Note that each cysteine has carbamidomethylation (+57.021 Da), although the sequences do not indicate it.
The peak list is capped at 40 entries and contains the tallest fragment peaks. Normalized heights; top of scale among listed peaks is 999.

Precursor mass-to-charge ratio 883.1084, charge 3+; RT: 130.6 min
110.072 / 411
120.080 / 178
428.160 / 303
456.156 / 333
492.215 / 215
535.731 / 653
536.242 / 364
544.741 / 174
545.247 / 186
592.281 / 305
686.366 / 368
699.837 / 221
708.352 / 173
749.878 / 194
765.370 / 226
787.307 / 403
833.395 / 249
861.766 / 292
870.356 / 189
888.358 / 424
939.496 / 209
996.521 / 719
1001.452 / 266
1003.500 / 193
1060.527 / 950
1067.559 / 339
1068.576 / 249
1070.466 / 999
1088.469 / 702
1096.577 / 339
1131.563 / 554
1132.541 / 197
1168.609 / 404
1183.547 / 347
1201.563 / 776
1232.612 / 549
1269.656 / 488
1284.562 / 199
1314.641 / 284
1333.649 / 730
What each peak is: 686.366 y5, 833.395 y6, 1003.500 y8, 1060.527 y9, 1131.563 y10, 1232.612 y11, 1333.649 y12, 1096.577 y20++, 456.156 b3, 787.307 b6, 888.358 b7, 1001.452 b8, 1088.469 b9, 544.741 b9++, 1201.563 b10, 1314.641 b11, 708.352 b12++, 1067.559 y10-CH4SO, 1168.609 y11-CH4SO, 1269.656 y12-CH4SO, 870.356 b7-H2O, 492.215 b8-H2O++, 1070.466 b9-H2O, 535.731 b9-H2O++, 1183.547 b10-H2O, 592.281 b10-H2O++, 749.878 b13-H2O++, 428.160 a3, 861.766 precursor-CH4SO+++, 110.072 imm H, 545.247 b9++ isotope
Best hit: [Acetyl]-M[Oxidation]EHPAYTLSLLTTAGGLM[Oxidation]GYYRK
Confidence: strong
Mods: acetylation on the N-terminus, oxidation on M1 and oxidation on M18 | Elemental formula: C118H183N29O36S2 | Monoisotopic mass: 2646.2822 Da | Precursor error: +8.0 ppm | Share of listed intensity explained: 83% | Cleavages seen: 13 of 22 | Protein's organism: Saccharomyces cerevisiae | Neutral mass: 2646.303 Da

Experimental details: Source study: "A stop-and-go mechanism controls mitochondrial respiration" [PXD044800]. organism=Saccharomyces cerevisiae. Digested with trypsin. These spectra were measured on Orbitrap Exploris 480.